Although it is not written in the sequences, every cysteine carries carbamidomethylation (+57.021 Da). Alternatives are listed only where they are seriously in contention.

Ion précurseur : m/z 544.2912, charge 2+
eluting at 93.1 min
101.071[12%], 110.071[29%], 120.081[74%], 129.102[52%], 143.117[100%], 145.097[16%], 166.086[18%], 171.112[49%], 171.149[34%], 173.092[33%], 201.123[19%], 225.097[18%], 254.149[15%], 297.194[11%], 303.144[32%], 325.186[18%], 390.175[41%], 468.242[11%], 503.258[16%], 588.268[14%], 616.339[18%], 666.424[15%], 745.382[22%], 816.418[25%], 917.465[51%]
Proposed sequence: AVTAELLSHF
Estimated confidence: 99%
Theoretical neutral mass: 1086.5710 Da | Error: -2.9 ppm | Explained intensity: 80% | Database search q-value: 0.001 | Source protein: Ethanolamine-phosphate cytidylyltransferase (PCYT2, Q99447) | Location: 291-300 | Protein's organism: Homo sapiens | Neutral mass: 1086.568 Da
Peak identities:
166.086 y1+
303.144 y2+
390.175 y3+
503.258 y4+
616.339 y5+
745.382 y6+
816.418 y7+
917.465 y8+
171.112 b2+
254.149 b3-H2O+
325.186 b4-H2O+
143.117 a2+
145.097 int TA-CO
173.092 int TA
201.123 int VT
225.097 int SH
110.071 immonium H
120.081 immonium F

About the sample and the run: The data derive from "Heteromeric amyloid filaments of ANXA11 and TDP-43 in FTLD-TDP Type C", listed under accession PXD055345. The sample was prepared from Homo sapiens. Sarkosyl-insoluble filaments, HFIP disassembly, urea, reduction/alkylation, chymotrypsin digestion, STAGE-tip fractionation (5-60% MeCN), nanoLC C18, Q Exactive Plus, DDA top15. Sample conditions: material: prefrontal cortex, sarkosyl-insoluble filament extract; clinical group: FTLD-TDP type C; extract: sarkosyl-insoluble, chymotrypsin digest; fraction: 5. The protease here was chymotrypsin. Peptides were fragmented with HCD and the spectra were recorded on Q Exactive Plus.